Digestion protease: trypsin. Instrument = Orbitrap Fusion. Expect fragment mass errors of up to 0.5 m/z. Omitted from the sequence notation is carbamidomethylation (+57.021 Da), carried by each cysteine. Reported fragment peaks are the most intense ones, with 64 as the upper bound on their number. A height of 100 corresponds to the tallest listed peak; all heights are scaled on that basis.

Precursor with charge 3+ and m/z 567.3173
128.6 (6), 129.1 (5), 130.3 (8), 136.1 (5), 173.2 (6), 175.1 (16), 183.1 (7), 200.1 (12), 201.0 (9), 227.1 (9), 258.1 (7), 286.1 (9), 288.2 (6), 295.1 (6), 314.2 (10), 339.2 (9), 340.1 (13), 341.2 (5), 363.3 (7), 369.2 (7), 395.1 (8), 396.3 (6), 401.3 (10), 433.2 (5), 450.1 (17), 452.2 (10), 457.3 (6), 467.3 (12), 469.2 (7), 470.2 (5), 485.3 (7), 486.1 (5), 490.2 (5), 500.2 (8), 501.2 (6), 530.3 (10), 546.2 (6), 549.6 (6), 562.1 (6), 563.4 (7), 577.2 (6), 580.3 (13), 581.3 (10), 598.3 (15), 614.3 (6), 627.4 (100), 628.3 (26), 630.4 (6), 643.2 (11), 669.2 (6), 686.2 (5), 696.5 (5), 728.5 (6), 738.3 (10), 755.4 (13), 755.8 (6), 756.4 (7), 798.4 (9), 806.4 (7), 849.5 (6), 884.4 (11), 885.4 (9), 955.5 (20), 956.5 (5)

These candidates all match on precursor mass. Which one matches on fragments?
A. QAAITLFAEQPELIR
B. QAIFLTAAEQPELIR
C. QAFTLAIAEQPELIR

A (QAAITLFAEQPELIR). Matches (b and y ions) = 13 for A, 11 for B and 11 for C.

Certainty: firm, 99%
Labelled peaks: {"175.1": "y1", "183.1": "b2-NH3", "200.1": "b2", "288.2": "y2", "314.2": "y5²⁺", "401.3": "y3", "457.3": "a5", "467.3": "b5-H2O", "485.3": "b5", "530.3": "y4", "580.3": "b6-H2O", "598.3": "b6", "627.4": "y5", "628.3": "y5 isotope", "738.3": "y6-NH3", "755.4": "y6", "798.4": "b8-H2O", "884.4": "y7", "955.5": "y8", "956.5": "y8 isotope"}